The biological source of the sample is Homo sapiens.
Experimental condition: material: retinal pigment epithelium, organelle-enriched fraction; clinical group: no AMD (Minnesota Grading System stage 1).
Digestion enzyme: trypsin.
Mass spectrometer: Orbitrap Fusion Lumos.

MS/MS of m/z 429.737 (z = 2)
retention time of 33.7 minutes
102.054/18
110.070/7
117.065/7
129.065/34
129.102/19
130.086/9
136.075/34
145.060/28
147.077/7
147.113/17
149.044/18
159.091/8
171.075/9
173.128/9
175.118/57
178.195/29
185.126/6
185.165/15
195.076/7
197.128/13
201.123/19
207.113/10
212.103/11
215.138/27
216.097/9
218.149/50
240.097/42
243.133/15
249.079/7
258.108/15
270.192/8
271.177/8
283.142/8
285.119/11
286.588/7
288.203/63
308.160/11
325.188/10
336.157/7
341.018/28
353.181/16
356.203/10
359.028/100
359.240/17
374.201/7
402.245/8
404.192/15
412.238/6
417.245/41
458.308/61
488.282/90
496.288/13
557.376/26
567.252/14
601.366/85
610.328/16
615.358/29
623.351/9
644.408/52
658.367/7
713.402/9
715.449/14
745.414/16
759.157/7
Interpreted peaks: 175.12: y1 | 288.20: y2 | 417.25: y3 | 488.28: y4 | 601.37: y5 | 258.11: b2 | 270.19: y2-18 | 271.18: y2-17 | 240.10: b2-18 | 353.18: b3-18 | 102.05: a1
Candidate peptides: {"EQLAELR": "95%"}
PTMs: none
Molecular formula: C36H63N11O13
Theoretical neutral mass: 857.4607 Da
Backbone bonds with an ion: 5 of 6
Protein's organism: Homo sapiens
Measured neutral mass: 857.459 Da
Residues the ladder does not order: E1-Q2
Probable co-eluting peptide: SGASVVAIR [z=2] - 145.06: b2 | 216.10: b3 | 359.24: y3 | 458.31: y4 | 557.38: y5 | 644.41: y6 | 715.45: y7